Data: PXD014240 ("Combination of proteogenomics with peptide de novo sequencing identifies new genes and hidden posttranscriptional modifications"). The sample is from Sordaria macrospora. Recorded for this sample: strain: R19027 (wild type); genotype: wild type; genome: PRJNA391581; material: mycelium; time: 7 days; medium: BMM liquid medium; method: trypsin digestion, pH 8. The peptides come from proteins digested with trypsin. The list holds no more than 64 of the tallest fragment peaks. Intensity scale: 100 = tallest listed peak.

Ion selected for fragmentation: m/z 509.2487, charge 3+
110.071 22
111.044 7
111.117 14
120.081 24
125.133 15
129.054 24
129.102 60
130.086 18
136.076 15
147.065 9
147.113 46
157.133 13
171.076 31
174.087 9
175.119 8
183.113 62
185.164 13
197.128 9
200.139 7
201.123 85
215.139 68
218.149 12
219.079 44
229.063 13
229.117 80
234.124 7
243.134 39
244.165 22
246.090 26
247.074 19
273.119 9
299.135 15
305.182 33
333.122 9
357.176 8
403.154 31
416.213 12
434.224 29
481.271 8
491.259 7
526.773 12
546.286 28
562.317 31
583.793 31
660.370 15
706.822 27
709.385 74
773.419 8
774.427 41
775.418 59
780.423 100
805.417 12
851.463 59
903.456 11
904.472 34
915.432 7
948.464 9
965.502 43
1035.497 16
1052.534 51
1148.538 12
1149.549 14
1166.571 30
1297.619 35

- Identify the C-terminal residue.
  K (lysine).

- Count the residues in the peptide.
  Residues: 14.

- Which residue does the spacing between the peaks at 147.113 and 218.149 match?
  They sit 71.036 apart, and that matches alanine (A) (residue mass 71.037).

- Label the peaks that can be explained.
  147.113 y1, 218.149 y2, 305.182 y3, 434.224 y4, 562.317 y5, 709.385 y6, 780.423 y7, 851.463 y8, 965.502 y9, 1052.534 y10, 526.773 y10 2+, 1166.571 y11, 583.793 y11 2+, 1297.619 y12, 706.822 y13 2+, 229.117 b2, 129.102 y1-H2O, 130.086 y1-NH3, 200.139 y2-H2O, 416.213 y4-H2O, 1035.497 y10-NH3, 1149.549 y11-NH3, 201.123 a2, 219.079 internal DM-CO, 246.090 internal MN, 247.074 internal DM, 273.119 internal SNA, 333.122 internal MNS, 120.081 F immonium

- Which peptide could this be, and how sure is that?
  {"LDMNSNAAFKESAK": "confident"}

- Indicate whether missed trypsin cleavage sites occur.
  1: after K10.

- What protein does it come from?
  Uncharacterized protein (SMACR_03336, A0A8S8ZG01), residues 1554 to 1567.